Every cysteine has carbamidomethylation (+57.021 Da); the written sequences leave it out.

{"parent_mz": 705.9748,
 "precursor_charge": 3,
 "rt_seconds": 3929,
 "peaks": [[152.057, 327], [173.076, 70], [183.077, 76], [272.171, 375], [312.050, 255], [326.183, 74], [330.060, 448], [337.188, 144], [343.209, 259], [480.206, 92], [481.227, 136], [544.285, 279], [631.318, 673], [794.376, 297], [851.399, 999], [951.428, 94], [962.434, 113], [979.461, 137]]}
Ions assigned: {"y8": 851.399, "y6": 631.318, "y7": 794.376, "y5": 544.285, "y3": 343.209, "y9": 979.461, "y9-H2O++": 481.227, "y9-NH3": 962.434, "b2-NH3": 183.077, "y3-NH3": 326.183}
Call: QAS(ph)LDKDGGNAQGYSSNPRA 90%
Monoisotopic mass: 2114.9018 Da; Mass error: +0.3 ppm; Intensity explained: 63%; Cleavages seen: 6 of 19; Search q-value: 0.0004; Source protein: Amiloride-sensitive sodium channel (del-6, Q8MPW0); Location: 558-577; Organism: Caenorhabditis elegans; Observed mass: 2114.903 Da; Order not fixed by the main ion series: Q1-A11, S16-N17, P18-A20

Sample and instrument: The sample was obtained from Caenorhabditis elegans. Recorded for this sample: material: whole animals, neuronal proteins labelled by TurboID; genotype: pkc-1(nj3) loss of function; pan-neuronal TurboID; time: young adult; extract: streptavidin-enriched proteins, phosphopeptides. Peptides were generated by digestion with trypsin. Data were collected with HCD fragmentation on Q Exactive HF.